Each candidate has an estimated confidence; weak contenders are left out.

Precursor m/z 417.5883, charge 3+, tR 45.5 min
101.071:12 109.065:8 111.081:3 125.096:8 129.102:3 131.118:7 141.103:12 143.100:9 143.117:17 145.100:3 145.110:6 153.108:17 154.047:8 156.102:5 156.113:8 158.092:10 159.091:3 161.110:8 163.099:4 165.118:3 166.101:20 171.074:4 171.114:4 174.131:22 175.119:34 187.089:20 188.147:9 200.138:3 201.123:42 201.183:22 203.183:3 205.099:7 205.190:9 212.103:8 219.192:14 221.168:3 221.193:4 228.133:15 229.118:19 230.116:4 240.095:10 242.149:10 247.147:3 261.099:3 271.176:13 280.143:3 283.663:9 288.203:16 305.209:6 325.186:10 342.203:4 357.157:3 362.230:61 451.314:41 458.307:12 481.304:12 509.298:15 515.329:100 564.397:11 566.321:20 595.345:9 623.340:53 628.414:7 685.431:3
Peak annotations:
| m/z | ion |
|---|---|
| 175.119 | y1 |
| 288.203 | y2 |
| 458.307 | y4 |
| 515.329 | y5 |
| 628.414 | y6 |
| 685.431 | y7 |
| 362.230 | b1 |
| 509.298 | b2 |
| 566.321 | b3 |
| 623.340 | b4 |
| 158.092 | y1-NH3 |
| 271.176 | y2-NH3 |
| 481.304 | a2 |
| 595.345 | a4 |
| 143.117 | internal GI-CO |
| 171.114 | internal GI |
| 228.133 | internal GGI |
| 305.209 | intact tag |
Candidates, best first:
  (+304.21)-GFGGIGGILR: 99%
Modified residues: an iTRAQ 8-plex tag on the N-terminus
Chemical formula: C50[13C]7H95N16[15N]O14
Intensity explained: 47%
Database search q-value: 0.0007
Measured neutral mass: 1249.743 Da

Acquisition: Digested with trypsin. Run on Q Exactive.